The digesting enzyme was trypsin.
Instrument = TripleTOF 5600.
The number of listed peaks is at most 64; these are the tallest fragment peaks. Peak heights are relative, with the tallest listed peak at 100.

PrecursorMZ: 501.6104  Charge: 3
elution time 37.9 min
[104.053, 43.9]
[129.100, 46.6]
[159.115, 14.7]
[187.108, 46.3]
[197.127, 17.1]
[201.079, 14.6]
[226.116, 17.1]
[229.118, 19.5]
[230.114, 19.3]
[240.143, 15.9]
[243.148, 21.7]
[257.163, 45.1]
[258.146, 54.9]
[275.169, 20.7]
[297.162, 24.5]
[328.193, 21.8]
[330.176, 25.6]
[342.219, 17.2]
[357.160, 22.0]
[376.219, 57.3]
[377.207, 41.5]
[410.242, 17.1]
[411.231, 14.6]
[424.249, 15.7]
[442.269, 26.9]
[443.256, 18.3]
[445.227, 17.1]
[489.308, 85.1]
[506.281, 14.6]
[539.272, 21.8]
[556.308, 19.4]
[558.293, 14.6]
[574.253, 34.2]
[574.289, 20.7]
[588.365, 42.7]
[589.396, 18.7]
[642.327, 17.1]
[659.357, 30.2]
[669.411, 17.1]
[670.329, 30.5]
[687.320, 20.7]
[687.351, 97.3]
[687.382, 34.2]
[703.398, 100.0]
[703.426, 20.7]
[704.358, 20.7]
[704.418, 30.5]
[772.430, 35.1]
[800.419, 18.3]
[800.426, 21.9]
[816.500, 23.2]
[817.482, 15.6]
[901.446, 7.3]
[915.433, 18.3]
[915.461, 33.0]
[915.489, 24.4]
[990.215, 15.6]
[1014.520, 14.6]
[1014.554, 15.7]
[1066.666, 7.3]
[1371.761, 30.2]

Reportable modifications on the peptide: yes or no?
Nope.

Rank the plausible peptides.
MNKAELIDVLTQK
Reliability: 0.90

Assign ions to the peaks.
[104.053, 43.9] Imm-M
[129.100, 46.6] ?
[159.115, 14.7] ?
[187.108, 46.3] ?
[197.127, 17.1] ?
[201.079, 14.6] ?
[226.116, 17.1] ?
[229.118, 19.5] ?
[230.114, 19.3] ?
[240.143, 15.9] ?
[243.148, 21.7] ?
[257.163, 45.1] ?
[258.146, 54.9] y(2)-NH3
[275.169, 20.7] y(2)
[297.162, 24.5] ?
[328.193, 21.8] ?
[330.176, 25.6] ?
[342.219, 17.2] ?
[357.160, 22.0] b(3)-NH3
[376.219, 57.3] y(3)
[377.207, 41.5] ?
[410.242, 17.1] ?
[411.231, 14.6] ?
[424.249, 15.7] ?
[442.269, 26.9] internal KAEL
[443.256, 18.3] ?
[445.227, 17.1] b(4)
[489.308, 85.1] y(4)
[506.281, 14.6] ?
[539.272, 21.8] ?
[556.308, 19.4] ?
[558.293, 14.6] ?
[574.253, 34.2] ?
[574.289, 20.7] ?
[588.365, 42.7] y(5)
[589.396, 18.7] ?
[642.327, 17.1] ?
[659.357, 30.2] a(6)
[669.411, 17.1] ?
[670.329, 30.5] b(6)-NH3
[687.320, 20.7] ?
[687.351, 97.3] b(6)
[687.382, 34.2] ?
[703.398, 100.0] y(6)
[703.426, 20.7] ?
[704.358, 20.7] ?
[704.418, 30.5] ?
[772.430, 35.1] ?
[800.419, 18.3] ?
[800.426, 21.9] b(7)
[816.500, 23.2] ?
[817.482, 15.6] ?
[901.446, 7.3] ?
[915.433, 18.3] ?
[915.461, 33.0] b(8)
[915.489, 24.4] ?
[990.215, 15.6] ?
[1014.520, 14.6] b(9)
[1014.554, 15.7] ?
[1066.666, 7.3] ?
[1371.761, 30.2] y(12)

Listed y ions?
y2, y3, y4, y5, y6 and y12.

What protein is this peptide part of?
DNA-binding protein HupB (hupB, P9WMK7, Mycobacterium tuberculosis), residues 3 to 15.

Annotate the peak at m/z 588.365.
m/z 588.365 is y(5): the last 5 residues (VLTQK), charge 1+.